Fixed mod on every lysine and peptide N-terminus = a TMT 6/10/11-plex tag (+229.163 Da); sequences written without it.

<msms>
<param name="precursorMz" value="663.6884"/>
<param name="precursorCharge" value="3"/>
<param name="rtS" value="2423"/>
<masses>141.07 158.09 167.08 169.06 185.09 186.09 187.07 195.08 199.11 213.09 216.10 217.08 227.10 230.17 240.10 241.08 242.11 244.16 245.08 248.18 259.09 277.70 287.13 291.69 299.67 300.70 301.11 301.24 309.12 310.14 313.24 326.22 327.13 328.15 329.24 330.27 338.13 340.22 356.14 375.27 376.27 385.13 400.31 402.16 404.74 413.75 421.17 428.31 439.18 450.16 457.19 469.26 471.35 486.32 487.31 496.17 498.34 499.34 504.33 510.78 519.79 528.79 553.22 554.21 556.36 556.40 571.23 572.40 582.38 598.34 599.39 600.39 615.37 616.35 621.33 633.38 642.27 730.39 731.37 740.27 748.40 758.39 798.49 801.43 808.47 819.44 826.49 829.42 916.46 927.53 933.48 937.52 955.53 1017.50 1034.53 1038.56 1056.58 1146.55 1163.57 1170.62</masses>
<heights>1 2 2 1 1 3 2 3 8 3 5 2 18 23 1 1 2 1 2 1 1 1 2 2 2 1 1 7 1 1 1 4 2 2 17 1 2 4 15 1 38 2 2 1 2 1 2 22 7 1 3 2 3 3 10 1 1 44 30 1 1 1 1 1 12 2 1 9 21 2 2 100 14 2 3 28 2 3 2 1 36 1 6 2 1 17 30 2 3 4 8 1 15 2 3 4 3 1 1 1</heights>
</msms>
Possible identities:
  VVATPEETNADEQK, 0.99
Formula: C79[13C]8H143N19[15N]2O31; Monoisotopic mass: 1988.0468 Da; Mass error: -1.7 ppm; Bond coverage: 12 of 13; Source protein: RE37995p (mIF2, Q8MS23); Residues: 130-143; Organism: Drosophila melanogaster
Peak assignments:
376.27,y1
504.33,y2
633.38,y3
748.40,y4
819.44,y5
933.48,y6
1034.53,y7
1163.57,y8
329.24,b1
428.31,b2
499.34,b3
600.39,b4
826.49,b6
955.53,b7
1056.58,b8
1170.62,b9
486.32,y2-18
487.31,y2-17
244.16,y2-17^2+
615.37,y3-18
616.35,y3-17
730.39,y4-18
731.37,y4-17
801.43,y5-18
916.46,y6-17
1017.50,y7-17
1146.55,y8-17
582.38,b4-18
808.47,b6-18
937.52,b7-18
1038.56,b8-18
301.24,a1
400.31,a2
471.35,a3
572.40,a4
798.49,a6
927.53,a7
158.09,internal-NA-28
186.09,internal-NA
187.07,internal-AD
199.11,internal-TP
216.10,internal-TN
217.08,internal-DE-28
227.10,internal-PE
241.08,internal-EE-18
245.08,internal-DE
259.09,internal-EE
287.13,internal-TNA
301.11,internal-NAD
310.14,internal-TPE-18
328.15,internal-TPE
338.13,internal-PEE-18
356.14,internal-PEE
402.16,internal-TNAD
457.19,internal-TPEE
571.23,internal-PEETN
642.27,internal-PEETNA
230.17,whole tag

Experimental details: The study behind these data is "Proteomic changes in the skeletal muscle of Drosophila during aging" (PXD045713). The sample originates from Drosophila melanogaster. Sample conditions: run type: fraction series; strain: w1118; material: thorax (skeletal muscle), male; mixed conditions: age 1 week and 8 weeks; fraction: 3. The proteins were cleaved with trypsin. Acquired on Orbitrap Fusion with HCD.